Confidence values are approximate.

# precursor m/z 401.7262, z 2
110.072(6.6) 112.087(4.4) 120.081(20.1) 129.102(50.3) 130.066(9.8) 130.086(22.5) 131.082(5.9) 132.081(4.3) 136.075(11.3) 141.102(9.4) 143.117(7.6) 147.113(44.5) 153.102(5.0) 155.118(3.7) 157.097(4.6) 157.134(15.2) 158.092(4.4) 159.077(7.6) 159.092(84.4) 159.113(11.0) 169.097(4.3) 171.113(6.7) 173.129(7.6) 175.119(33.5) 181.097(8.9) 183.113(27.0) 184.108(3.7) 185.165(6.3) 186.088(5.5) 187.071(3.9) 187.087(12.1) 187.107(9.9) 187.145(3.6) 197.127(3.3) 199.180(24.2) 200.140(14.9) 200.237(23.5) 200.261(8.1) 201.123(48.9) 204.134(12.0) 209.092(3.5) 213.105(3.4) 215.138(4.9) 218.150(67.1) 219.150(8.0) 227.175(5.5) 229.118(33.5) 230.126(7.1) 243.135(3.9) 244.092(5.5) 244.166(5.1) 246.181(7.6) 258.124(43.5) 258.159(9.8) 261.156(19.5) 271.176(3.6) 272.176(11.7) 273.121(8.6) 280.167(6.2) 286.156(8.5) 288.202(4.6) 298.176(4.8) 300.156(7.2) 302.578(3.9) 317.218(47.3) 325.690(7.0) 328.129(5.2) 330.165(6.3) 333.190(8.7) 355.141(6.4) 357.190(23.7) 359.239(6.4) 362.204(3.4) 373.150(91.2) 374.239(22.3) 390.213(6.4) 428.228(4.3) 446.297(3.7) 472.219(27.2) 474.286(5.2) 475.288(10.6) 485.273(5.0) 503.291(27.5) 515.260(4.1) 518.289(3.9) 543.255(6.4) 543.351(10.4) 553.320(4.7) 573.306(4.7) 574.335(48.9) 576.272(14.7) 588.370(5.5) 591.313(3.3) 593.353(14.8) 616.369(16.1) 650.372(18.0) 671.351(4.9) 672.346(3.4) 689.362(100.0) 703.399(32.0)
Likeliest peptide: IDAWVAK
Conf.: high
Alternatives: n/a
Monoisotopic mass: 801.4385 Da; Bond coverage: 6 of 6; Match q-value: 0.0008; Taxon: Tenebrio molitor; Precursor neutral mass: 801.438 Da
Marked peaks:
| m/z | ion |
|---|---|
| 689.362 | y6 |
| 373.150 | internal DAW |
| 159.092 | imm. W |
| 218.150 | y2 |
| 129.102 | y1-H2O |
| 201.123 | a2 |
| 574.335 | y5 |
| 317.218 | y3 |
| 147.113 | y1 |
| 229.118 | b2 |
| 472.219 | internal DAWV |
| 357.190 | internal AWV |
| 130.086 | y1-NH3 |
| 200.140 | y2-H2O |
| 219.150 | y2 M+1 |
| 300.156 | b3 |
| 671.351 | y6-H2O |
| 428.228 | internal AWVA |

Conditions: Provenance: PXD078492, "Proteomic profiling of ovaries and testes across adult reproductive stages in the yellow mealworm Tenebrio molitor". Material from Tenebrio molitor was analysed. Conditions of this sample: material: ovary; time: 1 days post-eclosion. Protease: trypsin. MS instrument: Q Exactive HF | fragmentation: HCD.